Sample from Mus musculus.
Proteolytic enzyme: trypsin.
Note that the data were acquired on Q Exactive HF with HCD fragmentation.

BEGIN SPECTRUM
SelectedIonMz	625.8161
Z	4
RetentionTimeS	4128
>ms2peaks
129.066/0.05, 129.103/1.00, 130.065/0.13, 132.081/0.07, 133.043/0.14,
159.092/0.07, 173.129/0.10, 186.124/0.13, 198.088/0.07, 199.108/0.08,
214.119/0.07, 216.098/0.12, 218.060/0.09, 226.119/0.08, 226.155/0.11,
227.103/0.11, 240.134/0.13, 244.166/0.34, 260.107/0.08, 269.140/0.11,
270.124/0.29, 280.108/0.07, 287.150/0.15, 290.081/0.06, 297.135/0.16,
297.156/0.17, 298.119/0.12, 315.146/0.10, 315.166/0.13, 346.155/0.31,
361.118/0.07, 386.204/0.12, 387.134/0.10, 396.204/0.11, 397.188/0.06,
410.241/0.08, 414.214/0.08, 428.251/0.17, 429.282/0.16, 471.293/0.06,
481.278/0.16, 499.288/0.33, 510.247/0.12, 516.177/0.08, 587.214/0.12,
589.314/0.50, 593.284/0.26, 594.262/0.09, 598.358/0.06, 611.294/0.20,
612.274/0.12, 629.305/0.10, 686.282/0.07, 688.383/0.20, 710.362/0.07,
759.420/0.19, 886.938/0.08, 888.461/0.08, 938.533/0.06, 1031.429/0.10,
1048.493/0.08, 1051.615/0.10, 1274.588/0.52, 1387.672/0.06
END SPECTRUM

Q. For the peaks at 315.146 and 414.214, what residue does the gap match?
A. Delta = 99.068; match: valine (V) (residue mass 99.068).

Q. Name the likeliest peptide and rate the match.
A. QWVNTVAGEKLPEC[Carbamidomethyl]EAVC[Carbamidomethyl]GKPK - 0.99

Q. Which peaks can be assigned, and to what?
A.
  129.103 y1-H2O+
  1274.588 y11+
  589.314 y5+
  244.166 y2+
  346.155 internal C[Carbamidomethyl]GK
  688.383 y6+
  611.294 b5-H2O+
  759.420 y7+
  297.156 internal VNT-H2O
  428.251 internal GEKL
  297.135 b2-H2O+
  429.282 y4+
  287.150 a2+
  133.043 C(cam) immonium
  315.166 internal VNT
  386.204 internal NTVA
  510.247 b4-H2O+
  298.119 b2-NH3+
  612.274 b5-NH3+
  587.214 internal PEC[Carbamidomethyl]EA
  226.155 y2-H2O+
  396.204 b3-H2O+
  629.305 b5+
  315.146 b2+
  387.134 internal PEC[Carbamidomethyl]
  888.461 y8+
  516.177 internal PEC[Carbamidomethyl]E
  1048.493 y9+
  414.214 b3+
  886.938 y16++
  159.092 W immonium
  686.282 internal PEC[Carbamidomethyl]EAV
  361.118 internal C[Carbamidomethyl]EA
  710.362 b6-H2O+
  1387.672 y12+
  397.188 b3-NH3+

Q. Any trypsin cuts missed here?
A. After K10; 1 in total.

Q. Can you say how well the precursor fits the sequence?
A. Error +4.1 ppm vs. calculated m/z 625.8135.